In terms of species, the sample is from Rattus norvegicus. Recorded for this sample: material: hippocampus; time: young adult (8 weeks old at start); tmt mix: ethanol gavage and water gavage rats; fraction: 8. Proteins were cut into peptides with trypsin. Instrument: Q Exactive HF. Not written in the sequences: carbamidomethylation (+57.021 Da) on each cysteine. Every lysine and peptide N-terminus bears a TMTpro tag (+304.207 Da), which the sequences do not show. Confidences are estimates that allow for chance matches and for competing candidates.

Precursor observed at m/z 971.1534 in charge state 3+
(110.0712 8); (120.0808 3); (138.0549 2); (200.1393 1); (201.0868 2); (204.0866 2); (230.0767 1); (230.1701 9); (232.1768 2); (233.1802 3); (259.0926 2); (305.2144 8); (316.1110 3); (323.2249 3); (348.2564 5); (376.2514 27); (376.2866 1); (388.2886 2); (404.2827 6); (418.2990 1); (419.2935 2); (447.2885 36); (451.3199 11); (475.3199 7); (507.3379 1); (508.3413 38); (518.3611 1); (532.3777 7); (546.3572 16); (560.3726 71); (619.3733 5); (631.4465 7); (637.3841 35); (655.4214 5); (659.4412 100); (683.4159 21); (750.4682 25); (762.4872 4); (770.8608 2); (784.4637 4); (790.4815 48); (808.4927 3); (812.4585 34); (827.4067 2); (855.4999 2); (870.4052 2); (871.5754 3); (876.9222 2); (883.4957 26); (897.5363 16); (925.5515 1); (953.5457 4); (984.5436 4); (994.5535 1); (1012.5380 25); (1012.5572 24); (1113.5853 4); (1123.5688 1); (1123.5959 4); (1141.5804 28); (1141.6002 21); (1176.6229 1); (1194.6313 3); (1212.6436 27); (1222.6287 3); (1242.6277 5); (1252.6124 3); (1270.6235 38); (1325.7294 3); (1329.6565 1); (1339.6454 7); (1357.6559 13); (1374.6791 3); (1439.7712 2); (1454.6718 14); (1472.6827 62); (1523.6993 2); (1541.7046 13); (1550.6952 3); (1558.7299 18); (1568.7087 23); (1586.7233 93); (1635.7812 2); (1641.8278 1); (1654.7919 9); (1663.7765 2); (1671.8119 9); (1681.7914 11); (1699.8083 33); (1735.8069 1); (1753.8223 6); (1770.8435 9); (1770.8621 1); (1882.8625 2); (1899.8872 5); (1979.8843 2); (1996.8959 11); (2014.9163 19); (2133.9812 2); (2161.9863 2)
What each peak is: 110.07: imm H; 120.08: imm F; 201.09: internal EA; 230.08: internal DN; 259.09: internal EE; 305.21: whole tag; 376.29: a1; 404.28: b1; 451.32: y1; 475.32: b2; 508.34: y2; 518.36: a3; 546.36: b3; 619.37: y3-H2O; 637.38: y3; 655.42: a4; 683.42: b4; 750.47: y4; 784.46: a5; 812.46: b5; 855.50: a6; 876.92: b14-H2O++; 883.50: b6; 897.54: y5; 984.54: a7; 994.55: y6-H2O; 1012.54: b7; 1012.56: y6; 1113.59: a8; 1123.57: b8-H2O; 1123.60: y7-H2O; 1141.58: b8; 1141.60: y7; 1194.63: y8-H2O; 1212.64: y8; 1242.63: a9; 1252.61: b9-H2O; 1270.62: b9; 1325.73: y9; 1329.66: a10; 1339.65: b10-H2O; 1357.66: b10; 1439.77: y10; 1454.67: b11-H2O; 1472.68: b11; 1558.73: a12; 1568.71: b12-H2O; 1586.72: b12; 1641.83: y12; 1671.81: a13; 1681.79: b13-H2O; 1699.81: b13; 1753.82: b14-NH3; 1770.84: b14; 1770.86: y13; 1882.86: b15-NH3; 1899.89: b15; 1996.90: b16-H2O; 2014.92: b16; 2133.98: a17; 2161.99: b17
Candidate: VAAHEAEEESDNIAEDFLEGK
ID confidence: high, 99%
Calculated mass: 2910.4380 Da
Mass error: +0.1 ppm
Share of listed intensity explained: 67%
Bonds covered: 20 of 20
From protein: Vacuolar protein sorting-associated protein 37A (Vps37a, A6JPV3)
Organism: Rattus norvegicus
Precursor neutral mass: 2910.438 Da
Stretches of unproven order: none